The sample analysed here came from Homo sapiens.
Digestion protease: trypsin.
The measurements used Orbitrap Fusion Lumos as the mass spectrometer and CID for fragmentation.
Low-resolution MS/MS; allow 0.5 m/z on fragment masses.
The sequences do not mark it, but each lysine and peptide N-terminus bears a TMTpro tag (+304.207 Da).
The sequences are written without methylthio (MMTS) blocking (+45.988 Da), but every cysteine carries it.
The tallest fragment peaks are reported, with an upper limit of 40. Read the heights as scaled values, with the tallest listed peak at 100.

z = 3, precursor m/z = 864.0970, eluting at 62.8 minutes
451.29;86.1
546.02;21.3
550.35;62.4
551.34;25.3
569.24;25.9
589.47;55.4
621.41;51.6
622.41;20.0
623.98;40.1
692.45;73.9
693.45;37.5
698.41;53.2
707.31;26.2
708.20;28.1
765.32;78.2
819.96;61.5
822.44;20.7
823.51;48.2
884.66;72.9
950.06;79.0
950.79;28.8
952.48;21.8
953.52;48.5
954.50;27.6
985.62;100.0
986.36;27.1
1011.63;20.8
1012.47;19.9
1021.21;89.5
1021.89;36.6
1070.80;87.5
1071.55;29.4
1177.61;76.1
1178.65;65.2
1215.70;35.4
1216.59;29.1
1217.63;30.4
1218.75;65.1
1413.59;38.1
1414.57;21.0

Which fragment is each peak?
451.29: y1; 550.35: y2; 621.41: y3; 692.45: y4; 823.51: y5; 952.48: y6; 1011.63: y16++; 569.24: b2; 822.44: b5; 953.52: b6; 546.02: b7++; 950.06: b14++; 985.62: b15++; 1021.21: b16++; 1070.80: b17++; 589.47: b8++ or y8++; 698.41: b10-H2O++ or y10-H2O++; 707.31: b10++ or y10++; 884.66: b13++ or y13++; 1177.61: y8 or b8; 1413.59: b10 or y10; 622.41: y3 isotope; 693.45: y4 isotope; 954.50: b6 isotope

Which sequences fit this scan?
TYPGVMHSSCPQEMAAVK 99%